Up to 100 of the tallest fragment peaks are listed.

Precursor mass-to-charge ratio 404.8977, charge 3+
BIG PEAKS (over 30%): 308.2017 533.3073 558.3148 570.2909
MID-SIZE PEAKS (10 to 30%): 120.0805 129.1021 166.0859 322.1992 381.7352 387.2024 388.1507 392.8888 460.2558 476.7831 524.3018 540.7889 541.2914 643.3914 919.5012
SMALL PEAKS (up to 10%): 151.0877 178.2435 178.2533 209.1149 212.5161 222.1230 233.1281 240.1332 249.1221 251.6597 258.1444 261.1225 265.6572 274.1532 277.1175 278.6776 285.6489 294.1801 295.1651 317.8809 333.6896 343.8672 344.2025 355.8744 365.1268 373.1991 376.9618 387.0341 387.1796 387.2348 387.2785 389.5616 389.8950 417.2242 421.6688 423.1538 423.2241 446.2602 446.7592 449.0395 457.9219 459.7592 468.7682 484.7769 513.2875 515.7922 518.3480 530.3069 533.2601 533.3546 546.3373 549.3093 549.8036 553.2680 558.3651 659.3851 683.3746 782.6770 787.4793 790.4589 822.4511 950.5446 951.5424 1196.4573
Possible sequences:
1) PYRLIFEKF (99%)
Mods: none | Calculated monoisotopic mass: 1211.6703 Da | Precursor error: +0.8 ppm | Matched intensity: 48% | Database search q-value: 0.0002 | Species: Homo sapiens | Observed mass: 1211.671 Da | Order taken from the database: none
Peaks accounted for:
166.0859,y1+
294.1801,y2+
423.2241,y3+
570.2909,y4+
285.6489,y4++
683.3746,y5+
476.7831,y7++
558.3148,y8++
261.1225,b2+
417.2242,b3+
209.1149,b3++
530.3069,b4+
265.6572,b4++
643.3914,b5+
322.1992,b5++
790.4589,b6+
919.5012,b7+
460.2558,b7++
524.3018,b8++
553.2680,y4-NH3+
549.3093,y8-H2O++
549.8036,y8-NH3++
515.7922,b8-NH3++
233.1281,a2+
240.1332,internal EK-H2O
249.1221,internal FE-CO
258.1444,internal EK
277.1175,internal FE
546.3373,internal YRLI
120.0805,imm(F)

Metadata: Derived from Homo sapiens. Peptides analyzed as is, no protease digest. Fragmentation used: CID.